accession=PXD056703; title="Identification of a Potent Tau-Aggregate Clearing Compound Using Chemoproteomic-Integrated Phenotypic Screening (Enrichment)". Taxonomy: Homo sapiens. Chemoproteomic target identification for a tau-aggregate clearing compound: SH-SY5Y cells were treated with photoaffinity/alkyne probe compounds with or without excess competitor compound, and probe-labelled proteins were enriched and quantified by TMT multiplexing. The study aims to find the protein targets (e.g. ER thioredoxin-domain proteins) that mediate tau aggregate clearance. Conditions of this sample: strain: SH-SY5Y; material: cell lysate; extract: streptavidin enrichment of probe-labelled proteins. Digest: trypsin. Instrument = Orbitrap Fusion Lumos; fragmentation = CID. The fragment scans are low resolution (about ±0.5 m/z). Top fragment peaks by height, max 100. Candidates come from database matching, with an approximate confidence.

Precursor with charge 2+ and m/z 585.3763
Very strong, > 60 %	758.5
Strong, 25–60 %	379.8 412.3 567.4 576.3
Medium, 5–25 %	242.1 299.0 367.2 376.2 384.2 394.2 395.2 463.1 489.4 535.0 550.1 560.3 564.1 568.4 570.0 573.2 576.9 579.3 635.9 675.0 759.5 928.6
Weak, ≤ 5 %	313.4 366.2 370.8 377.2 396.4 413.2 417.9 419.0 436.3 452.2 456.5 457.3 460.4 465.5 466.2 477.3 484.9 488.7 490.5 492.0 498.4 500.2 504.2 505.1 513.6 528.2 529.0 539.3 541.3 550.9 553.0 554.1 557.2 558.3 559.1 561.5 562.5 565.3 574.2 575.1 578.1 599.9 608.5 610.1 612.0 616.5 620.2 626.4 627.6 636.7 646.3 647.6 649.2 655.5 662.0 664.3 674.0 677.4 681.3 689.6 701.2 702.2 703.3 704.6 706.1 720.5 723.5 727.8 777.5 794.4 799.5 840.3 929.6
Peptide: QLGLPTALK(+229.16), 98%
PTMs: a TMT 6/10/11-plex tag on K9 | Elemental formula: C51[13C]4H97N12[15N]O14 | Mass error: -0.2 ppm | Explained intensity: 50% | Bond coverage: 6 of 8 | Organism: Homo sapiens | Observed mass: 1168.738 Da
Fragment assignments: 376.2: y1; 489.4: y2; 560.3: y3; 758.5: y5; 379.8: y5++; 928.6: y7; 242.1: b2; 299.0: b3; 412.3: b4; 681.3: b7; 794.4: b8; 394.2: b4-H2O; 576.3: p-H2O++; 377.2: y1 isotope; 413.2: b4 isotope; 490.5: y2 isotope; 561.5: y3 isotope; 759.5: y5 isotope; 929.6: y7 isotope